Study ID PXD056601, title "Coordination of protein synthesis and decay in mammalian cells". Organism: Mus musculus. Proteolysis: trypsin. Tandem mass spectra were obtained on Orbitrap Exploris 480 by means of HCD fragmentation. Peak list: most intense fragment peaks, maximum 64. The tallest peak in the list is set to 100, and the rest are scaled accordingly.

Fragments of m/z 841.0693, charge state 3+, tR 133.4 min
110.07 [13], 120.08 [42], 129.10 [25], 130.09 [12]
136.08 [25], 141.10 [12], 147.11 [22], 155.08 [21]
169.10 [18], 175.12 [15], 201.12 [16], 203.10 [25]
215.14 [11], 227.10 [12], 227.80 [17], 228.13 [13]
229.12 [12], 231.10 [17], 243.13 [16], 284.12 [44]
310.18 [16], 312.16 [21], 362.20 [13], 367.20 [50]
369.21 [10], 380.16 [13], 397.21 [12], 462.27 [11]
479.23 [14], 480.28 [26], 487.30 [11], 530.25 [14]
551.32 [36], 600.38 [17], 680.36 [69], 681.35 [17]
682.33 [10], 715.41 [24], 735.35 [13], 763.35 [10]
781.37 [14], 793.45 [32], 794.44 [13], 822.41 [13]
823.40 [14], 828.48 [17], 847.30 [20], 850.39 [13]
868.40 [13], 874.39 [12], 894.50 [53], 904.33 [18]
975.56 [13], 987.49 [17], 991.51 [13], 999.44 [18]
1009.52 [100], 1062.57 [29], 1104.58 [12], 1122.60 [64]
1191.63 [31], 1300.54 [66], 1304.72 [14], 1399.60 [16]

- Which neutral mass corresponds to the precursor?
  2520.186 Da, calculated as (m/z − 1.00728) × 3.

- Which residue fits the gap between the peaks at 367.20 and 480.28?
  The separation is 113.08, consistent with leucine or isoleucine (L/I) at residue mass 113.08.

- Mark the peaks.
  y1 +K at 147.11 | y2 +Y at 310.18 | y3 +G at 367.20 | y4 +L at 480.28 | y5 +A at 551.32 | y6 +E at 680.36 | y7 +L at 793.45 | y8 +T at 894.50 | y9 +D at 1009.52 | y10 +L at 1122.60 | b2 +GP at 155.08 | b3 +E at 284.12 | b4 +L at 397.21 | b8 at 781.37 | b9 +S at 868.40 | b10 +M at 999.44 | b13 +EGD at 1300.54 | b14 +V at 1399.60 | y1-H2O at 129.10 | y1-NH3 at 130.09 | y4-H2O at 462.27 | y9-H2O at 991.51 | y10-H2O at 1104.58 | b8-H2O at 763.35 | b9-H2O at 850.39 | a4 at 369.21 | internal LD-CO at 201.12 | internal TL at 215.14 | internal PE at 227.10 | internal LD at 229.12 | internal EL at 243.13 | imm. Y at 136.08

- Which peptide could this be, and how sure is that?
  GPELGPETSMEGDVLDTLEALGYK
Posterior probability: 99%
Likely also present: TEPATGFIDGDLIESFLDISRPK, charge 3, m/z 841.10; its peaks: b2 at 231.10 | y4 at 487.30 | y6 at 715.41 | y8 at 975.56 | y10 at 1191.63 | y11 at 1304.72